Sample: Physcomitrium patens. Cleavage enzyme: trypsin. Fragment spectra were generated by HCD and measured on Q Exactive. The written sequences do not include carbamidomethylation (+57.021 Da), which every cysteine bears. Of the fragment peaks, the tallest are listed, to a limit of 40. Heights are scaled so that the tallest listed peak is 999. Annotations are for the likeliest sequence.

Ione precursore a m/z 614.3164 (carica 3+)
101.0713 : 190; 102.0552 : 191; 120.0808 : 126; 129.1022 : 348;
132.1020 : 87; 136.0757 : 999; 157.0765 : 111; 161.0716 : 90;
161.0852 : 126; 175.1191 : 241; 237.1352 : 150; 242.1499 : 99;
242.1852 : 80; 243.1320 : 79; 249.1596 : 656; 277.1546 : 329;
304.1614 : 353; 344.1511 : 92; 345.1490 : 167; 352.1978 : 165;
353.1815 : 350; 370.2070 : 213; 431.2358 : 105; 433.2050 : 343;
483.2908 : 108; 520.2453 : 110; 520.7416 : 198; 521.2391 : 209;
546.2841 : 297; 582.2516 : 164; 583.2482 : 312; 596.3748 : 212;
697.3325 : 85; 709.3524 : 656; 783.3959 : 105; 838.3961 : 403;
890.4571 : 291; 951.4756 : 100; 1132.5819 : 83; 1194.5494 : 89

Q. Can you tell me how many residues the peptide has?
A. It has 14 residues.

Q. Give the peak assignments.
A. {"y1+": 175.1191, "y2+": 304.1614, "y3+": 433.2050, "y4+": 546.2841, "y5+": 709.3524, "y6+": 838.3961, "y7+": 951.4756, "y9+": 1194.5494, "b2+": 277.1546, "b7+": 890.4571, "b9+": 1132.5819, "a2+": 249.1596, "internal QL": 242.1499, "internal LK": 242.1852, "internal LE": 243.1320, "imm(Q)": 101.0713, "imm(E)": 102.0552, "imm(Y)": 136.0757}

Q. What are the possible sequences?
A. LYLKEDQLEYLEER [99%]

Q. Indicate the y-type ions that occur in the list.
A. y1, y2, y3, y4, y5, y6, y7 and y9.

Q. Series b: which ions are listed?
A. b2, b7 and b9.